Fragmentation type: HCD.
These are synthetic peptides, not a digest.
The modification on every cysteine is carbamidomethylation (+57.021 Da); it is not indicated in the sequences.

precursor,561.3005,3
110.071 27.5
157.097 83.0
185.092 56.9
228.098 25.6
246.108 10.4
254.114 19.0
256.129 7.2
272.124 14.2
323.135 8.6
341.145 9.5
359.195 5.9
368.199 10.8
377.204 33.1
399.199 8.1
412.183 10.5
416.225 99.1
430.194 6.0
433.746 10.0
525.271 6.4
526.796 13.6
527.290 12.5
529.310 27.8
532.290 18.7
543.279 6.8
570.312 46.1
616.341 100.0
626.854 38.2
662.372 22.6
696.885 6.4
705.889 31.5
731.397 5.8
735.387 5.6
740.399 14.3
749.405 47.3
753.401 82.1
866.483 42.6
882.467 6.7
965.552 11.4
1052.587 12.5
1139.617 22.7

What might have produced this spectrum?
SPSSALSSVLHSIPSGR (0.99)

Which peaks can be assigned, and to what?
H immonium 110.071, a2 157.097, b2 185.092, internal SSA-H2O 228.098, internal SSA 246.108, b3-H2O 254.114, b3 272.124, b4-H2O 341.145, internal SSAL 359.195, y7-H2O++ 368.199, y7++ 377.204, y4-NH3 399.199, b5-H2O 412.183, y4 416.225, b5 430.194, y8++ 433.746, b6-H2O 525.271, y10++ 526.796, y5 529.310, y16+++ 532.290, b6 543.279, y11++ 570.312, y6 616.341, y12++ 626.854, y13++ 662.372, y14-H2O++ 696.885, y14++ 705.889, y7-H2O 735.387, y15-H2O++ 740.399, y15++ 749.405, y7 753.401, y8 866.483, y9 965.552, y10 1052.587, y11 1139.617